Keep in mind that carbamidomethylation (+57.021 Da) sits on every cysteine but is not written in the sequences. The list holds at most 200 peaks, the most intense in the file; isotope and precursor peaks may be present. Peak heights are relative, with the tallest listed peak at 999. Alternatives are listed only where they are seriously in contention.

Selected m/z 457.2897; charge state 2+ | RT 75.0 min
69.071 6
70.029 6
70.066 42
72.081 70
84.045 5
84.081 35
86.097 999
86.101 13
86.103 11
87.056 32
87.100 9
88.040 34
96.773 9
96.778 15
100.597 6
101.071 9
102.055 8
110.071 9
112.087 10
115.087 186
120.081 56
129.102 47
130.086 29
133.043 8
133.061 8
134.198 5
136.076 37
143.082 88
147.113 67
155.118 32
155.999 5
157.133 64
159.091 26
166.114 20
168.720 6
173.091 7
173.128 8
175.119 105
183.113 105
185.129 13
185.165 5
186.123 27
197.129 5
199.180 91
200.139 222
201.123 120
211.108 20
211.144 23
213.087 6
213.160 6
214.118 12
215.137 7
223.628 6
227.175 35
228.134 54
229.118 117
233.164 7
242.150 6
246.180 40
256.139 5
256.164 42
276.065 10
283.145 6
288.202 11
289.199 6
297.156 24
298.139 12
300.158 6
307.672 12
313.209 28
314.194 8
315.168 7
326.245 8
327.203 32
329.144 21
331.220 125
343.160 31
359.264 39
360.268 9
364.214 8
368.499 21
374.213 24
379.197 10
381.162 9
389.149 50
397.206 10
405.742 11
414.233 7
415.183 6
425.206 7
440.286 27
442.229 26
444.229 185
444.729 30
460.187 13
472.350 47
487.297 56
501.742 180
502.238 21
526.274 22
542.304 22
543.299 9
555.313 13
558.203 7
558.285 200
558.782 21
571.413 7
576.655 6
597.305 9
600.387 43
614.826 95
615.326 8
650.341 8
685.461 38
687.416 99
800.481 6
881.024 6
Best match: LDNVILVK (99%)
Calculated mass: 912.5644 Da
Precursor mass error: +0.5 ppm
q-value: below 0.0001
Organism: Escherichia coli
Observed mass: 912.565 Da
Residues whose order the peaks leave open: none
Fragment matches: imm. V (72.081), imm. K-NH3 (84.081), imm. L/I (86.097), imm. N (87.056), imm. D (88.040), y1-H2O (129.102), y1-NH3 (130.086), y1 (147.113), a2 (201.123), b2-H2O (211.108), b2 (229.118), y2 (246.180), a3 (315.168), VIL internal (326.245), NVI internal (327.203), DNV internal (329.144), b3 (343.160), y3 (359.264), y3 M+1 (360.268), a4 (414.233), b4-NH3 (425.206), NVIL internal (440.286), b4 (442.229), y4 (472.350), b5 (555.313), y5 (571.413), y6 (685.461), y7 (800.481)

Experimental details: Species in the dataset: Escherichia coli and Bacillus subtilis subsp. subtilis 6051-HGW. Enzyme: trypsin. Fragment spectra were generated by HCD and measured on Q Exactive Plus.